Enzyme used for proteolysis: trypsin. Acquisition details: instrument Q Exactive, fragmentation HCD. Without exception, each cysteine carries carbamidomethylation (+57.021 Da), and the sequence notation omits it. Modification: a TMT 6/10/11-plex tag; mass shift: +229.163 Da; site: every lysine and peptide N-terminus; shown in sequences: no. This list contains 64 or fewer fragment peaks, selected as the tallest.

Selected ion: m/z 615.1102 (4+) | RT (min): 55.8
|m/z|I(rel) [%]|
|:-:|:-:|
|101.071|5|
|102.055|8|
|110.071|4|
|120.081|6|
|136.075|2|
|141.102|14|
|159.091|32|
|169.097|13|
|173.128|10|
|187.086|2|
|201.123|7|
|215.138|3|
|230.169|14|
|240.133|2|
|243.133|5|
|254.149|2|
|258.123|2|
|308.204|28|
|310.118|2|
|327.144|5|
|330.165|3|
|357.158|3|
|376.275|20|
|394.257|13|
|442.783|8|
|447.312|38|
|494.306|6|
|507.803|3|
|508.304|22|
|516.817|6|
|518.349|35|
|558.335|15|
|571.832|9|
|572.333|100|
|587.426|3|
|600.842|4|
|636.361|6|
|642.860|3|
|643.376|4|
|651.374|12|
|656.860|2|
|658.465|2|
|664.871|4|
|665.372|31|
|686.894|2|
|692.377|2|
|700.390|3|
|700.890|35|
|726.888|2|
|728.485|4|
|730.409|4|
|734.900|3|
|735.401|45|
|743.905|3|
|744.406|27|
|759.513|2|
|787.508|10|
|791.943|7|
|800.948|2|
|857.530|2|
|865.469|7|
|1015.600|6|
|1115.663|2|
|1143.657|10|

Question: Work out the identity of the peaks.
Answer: {"101.071": "imm(Q)", "102.055": "imm(E)", "141.102": "PA-CO internal", "159.091": "imm(W)", "169.097": "PA internal", "173.128": "SL-CO internal", "201.123": "SL internal", "215.138": "LE-CO internal", "230.169": "tag ion", "240.133": "PAA internal", "243.133": "LE internal", "258.123": "WA internal", "308.204": "y(4)^2", "330.165": "SLE internal", "357.158": "PMQ internal", "376.275": "y(1)", "394.257": "b(3)^2", "442.783": "b(4)^2", "447.312": "y(2)", "508.304": "b(5)^2", "518.349": "y(3)", "572.333": "b(6)^2", "587.426": "b(1)", "656.860": "b(7)-NH3^2", "658.465": "b(2)", "665.372": "b(7)^2", "692.377": "b(8)-NH3^2", "700.890": "b(8)^2", "728.485": "y(5)", "735.401": "b(9)-H2O^2", "744.406": "b(9)^2", "759.513": "a(3)", "787.508": "b(3)", "791.943": "b(10)-H2O^2", "800.948": "b(10)^2", "857.530": "y(6)", "865.469": "b(11)^2", "1015.600": "b(5)", "1115.663": "a(6)", "1143.657": "b(6)"}

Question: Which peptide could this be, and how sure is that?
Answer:
#1 KAEPMQWASLELPAAK	very high

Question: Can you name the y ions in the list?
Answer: y1, y2, y3, y4, y5 and y6.